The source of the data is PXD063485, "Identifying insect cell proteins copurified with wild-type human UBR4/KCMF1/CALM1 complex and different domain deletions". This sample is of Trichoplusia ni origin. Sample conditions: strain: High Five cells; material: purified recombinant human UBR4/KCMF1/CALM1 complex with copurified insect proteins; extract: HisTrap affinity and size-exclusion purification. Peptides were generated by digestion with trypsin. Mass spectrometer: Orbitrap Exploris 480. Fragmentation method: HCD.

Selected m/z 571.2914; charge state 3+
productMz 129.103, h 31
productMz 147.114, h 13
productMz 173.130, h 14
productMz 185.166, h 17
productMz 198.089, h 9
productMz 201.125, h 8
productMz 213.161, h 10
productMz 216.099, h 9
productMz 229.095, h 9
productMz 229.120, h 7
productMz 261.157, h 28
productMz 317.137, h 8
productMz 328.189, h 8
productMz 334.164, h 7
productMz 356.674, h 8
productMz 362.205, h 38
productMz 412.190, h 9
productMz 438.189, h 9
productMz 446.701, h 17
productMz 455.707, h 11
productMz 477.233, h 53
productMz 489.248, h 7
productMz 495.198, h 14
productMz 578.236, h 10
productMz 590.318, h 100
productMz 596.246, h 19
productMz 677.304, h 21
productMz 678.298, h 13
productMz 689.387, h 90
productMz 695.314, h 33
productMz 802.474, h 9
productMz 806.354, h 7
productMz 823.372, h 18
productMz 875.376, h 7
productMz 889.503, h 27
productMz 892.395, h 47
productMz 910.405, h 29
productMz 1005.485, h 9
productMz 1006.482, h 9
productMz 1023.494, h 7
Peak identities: [(147.11, "y1"), (261.16, "y2"), (362.21, "y3"), (477.23, "y4"), (590.32, "y5"), (689.39, "y6"), (802.47, "y7"), (889.50, "y8"), (229.10, "b2"), (495.20, "b4"), (596.25, "b5"), (695.31, "b6"), (823.37, "b7"), (412.19, "b7(2+)"), (910.41, "b8"), (455.71, "b8(2+)"), (1023.49, "b9"), (129.10, "y1-18"), (578.24, "b5-18"), (677.30, "b6-18"), (806.35, "b7-17"), (892.40, "b8-18"), (446.70, "b8-18(2+)"), (1005.49, "b9-18"), (173.13, "int. TV-28"), (185.17, "int. LV-28"), (198.09, "int. QS-18"), (201.13, "int. TV"), (213.16, "int. LV"), (216.10, "int. QS"), (229.12, "int. LD"), (328.19, "int. VLD"), (1006.48, "b9-18 iso1")]
What it could be: {"NNEHTVQSLVLDTNK": 0.99}
Molecular formula: C71H118N22O27
Monoisotopic mass: 1710.8537 Da
Bonds covered: 12 of 14
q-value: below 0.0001
Protein's organism: Trichoplusia ni
Residues whose order the peaks leave open: E3-H4